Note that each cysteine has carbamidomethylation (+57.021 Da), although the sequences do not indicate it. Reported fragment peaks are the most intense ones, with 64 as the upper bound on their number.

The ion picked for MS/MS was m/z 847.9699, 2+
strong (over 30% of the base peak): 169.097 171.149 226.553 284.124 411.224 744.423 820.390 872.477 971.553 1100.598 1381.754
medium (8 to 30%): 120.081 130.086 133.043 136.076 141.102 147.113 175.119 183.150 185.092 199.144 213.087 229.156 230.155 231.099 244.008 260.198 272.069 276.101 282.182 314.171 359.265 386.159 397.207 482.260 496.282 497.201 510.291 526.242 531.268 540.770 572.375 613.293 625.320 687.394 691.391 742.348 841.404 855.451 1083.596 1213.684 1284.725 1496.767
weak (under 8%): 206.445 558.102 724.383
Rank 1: VVDPAIEVQGDNVVIK
Estimated probability: 0.99
Mass error: +0.1 ppm
Matched intensity: 65%
Backbone bonds with an ion: 13 of 15
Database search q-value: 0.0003
Protein match: ABC transporter substrate-binding protein (CBS1_09695, A0ABX5QTY2)
Termini: one end was not made by the enzyme
Order taken from the database: N12-V13
What each peak is: 130.086 (y1-NH3) | 141.102 (int(PA-CO)) | 147.113 (y1) | 169.097 (int(PA)) | 171.149 (a2) | 185.092 (int(DP-CO)) | 199.144 (b2) | 213.087 (int(DP)) | 260.198 (y2) | 282.182 (int(PAI)) | 284.124 (int(DPA)) | 314.171 (b3) | 359.265 (y3) | 397.207 (int(DPAI)) | 411.224 (b4) | 482.260 (b5) | 510.291 (int(PAIEV)) | 572.375 (y5) | 687.394 (y6) | 691.391 (y13 2+) | 724.383 (b7) | 744.423 (y7) | 855.451 (y8-NH3) | 872.477 (y8) | 971.553 (y9) | 1100.598 (y10) | 1213.684 (y11) | 1284.725 (y12) | 1381.754 (y13) | 1496.767 (y14)

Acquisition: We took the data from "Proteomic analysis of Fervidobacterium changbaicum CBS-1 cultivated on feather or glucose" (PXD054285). Material from Fervidobacterium changbaicum was analysed. Recorded for this sample: strain: CBS-1; genome: CP026721. Peptides were generated by digestion with trypsin. Instrument = Orbitrap Exploris 480.